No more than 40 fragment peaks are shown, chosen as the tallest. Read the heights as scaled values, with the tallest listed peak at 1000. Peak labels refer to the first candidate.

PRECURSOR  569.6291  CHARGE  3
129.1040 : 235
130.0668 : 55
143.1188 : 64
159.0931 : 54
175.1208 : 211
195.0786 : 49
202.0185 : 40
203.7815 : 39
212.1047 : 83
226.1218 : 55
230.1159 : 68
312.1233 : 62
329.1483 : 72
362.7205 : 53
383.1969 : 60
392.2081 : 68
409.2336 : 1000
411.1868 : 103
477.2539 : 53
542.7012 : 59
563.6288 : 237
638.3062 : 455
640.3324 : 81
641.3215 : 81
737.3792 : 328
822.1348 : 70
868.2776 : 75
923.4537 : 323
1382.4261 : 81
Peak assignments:
175.1208  y1
409.2336  y3
638.3062  y5
737.3792  y6
923.4537  y7
640.3324  y10++
329.1483  b3
392.2081  y3-NH3
312.1233  b3-NH3
411.1868  b4-NH3
641.3215  b11-NH3++
230.1159  a2
563.6288  parent-H2O+++
159.0931  imm(W)
Sequences that fit: {"QEAVLDKWVNDPHR": "secure"}
Theoretical neutral mass: 1705.8536 Da; Matched intensity: 75%; Bonds covered: 7 of 13; Precursor neutral mass: 1705.865 Da; Residues the ladder does not order: Q1-A3, L5-K7, N10-D11, P12-H13

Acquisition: Biological source: Homo sapiens. Fragmentation was carried out by HCD.